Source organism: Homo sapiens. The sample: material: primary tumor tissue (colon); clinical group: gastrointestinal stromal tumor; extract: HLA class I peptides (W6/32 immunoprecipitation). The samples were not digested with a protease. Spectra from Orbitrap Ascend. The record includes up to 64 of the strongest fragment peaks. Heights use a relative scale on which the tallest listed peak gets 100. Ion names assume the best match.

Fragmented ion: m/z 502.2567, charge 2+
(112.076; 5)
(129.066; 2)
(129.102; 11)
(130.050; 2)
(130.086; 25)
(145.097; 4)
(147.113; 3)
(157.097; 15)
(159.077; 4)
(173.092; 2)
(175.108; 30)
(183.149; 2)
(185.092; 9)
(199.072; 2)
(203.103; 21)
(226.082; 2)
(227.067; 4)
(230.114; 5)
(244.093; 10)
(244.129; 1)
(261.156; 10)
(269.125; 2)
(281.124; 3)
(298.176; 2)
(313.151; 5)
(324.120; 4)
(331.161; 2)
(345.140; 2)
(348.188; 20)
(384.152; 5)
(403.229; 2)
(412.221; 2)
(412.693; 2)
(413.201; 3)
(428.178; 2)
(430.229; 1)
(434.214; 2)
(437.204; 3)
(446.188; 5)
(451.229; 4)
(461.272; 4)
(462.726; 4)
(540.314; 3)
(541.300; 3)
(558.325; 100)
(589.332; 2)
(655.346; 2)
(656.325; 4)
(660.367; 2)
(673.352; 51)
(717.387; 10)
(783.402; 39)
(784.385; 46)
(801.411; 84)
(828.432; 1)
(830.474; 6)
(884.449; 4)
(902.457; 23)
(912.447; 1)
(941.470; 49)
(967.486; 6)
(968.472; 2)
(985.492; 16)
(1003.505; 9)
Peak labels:
  147.113 y1+ +K
  261.156 y2+ +N
  348.188 y3+ +S
  461.272 y4+ +L
  558.325 y5+ +P
  673.352 y6+ +D
  801.411 y7+ +Q
  902.457 y8+ +T
  203.103 b2+ +TT
  331.161 b3+ +Q
  446.188 b4+ +D
  656.325 b6+ +PL
  129.102 y1-H2O+
  130.086 y1-NH3+
  244.129 y2-NH3+
  540.314 y5-H2O+
  541.300 y5-NH3+
  655.346 y6-H2O+
  783.402 y7-H2O+
  784.385 y7-NH3+
  884.449 y8-H2O+
  185.092 b2-H2O+
  313.151 b3-H2O+
  428.178 b4-H2O+
  175.108 a2+
  1003.505 precursor+
  230.114 internal-TQ
  244.093 internal-QD
  298.176 internal-PLS
  345.140 internal-TQD
  412.221 internal-PLSN
  413.201 internal-DPLS
Top hit: TTQDPLSNK (99%)
Formula: C41H70N12O17 | Calculated monoisotopic mass: 1002.4982 Da | Error: +0.7 ppm | Explained intensity: 76% | Bond coverage: 8 of 8 | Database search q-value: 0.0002 | Precursor neutral mass: 1002.499 Da